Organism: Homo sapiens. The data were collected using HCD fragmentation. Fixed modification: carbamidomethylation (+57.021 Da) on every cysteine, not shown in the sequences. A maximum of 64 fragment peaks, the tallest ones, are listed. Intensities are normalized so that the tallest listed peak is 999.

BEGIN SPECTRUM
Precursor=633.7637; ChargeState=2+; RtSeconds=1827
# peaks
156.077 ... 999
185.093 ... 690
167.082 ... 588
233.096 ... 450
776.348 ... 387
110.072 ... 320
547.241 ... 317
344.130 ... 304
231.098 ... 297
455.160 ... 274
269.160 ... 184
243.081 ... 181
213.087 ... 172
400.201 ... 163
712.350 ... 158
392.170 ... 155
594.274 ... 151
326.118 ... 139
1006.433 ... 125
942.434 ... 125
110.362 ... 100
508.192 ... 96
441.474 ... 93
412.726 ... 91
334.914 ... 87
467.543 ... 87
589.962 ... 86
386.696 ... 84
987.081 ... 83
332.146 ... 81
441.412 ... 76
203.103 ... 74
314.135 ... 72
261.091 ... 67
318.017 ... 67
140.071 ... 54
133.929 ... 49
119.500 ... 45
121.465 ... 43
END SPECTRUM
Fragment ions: 110.07 immonium H; 156.08 y1+; 203.10 int. TE-CO; 213.09 int. TE-H2O; 231.10 int. TE; 233.10 a2+; 243.08 b2-H2O+; 261.09 b2+; 269.16 y2+; 314.14 int. TET-H2O; 332.15 int. TET; 344.13 b3-H2O+; 392.17 int. M(ox)MI; 400.20 y3+; 508.19 int. TQM(ox)M; 547.24 y4+; 712.35 y6-CH4SO+; 776.35 y6+; 942.43 y8-CH4SO+; 1006.43 y8+
First choice: EMTETQM(ox)MIH (very likely); or EMTETQMM(ox)IH (long shot)
Mods: oxidation on M7 | Formula: C50H83N13O19S3 | Calculated mass: 1265.5090 Da | Intensity explained: 62% | Protein match: G-protein coupled receptor 183 (GPR183, P32249) | Protein positions: 345-354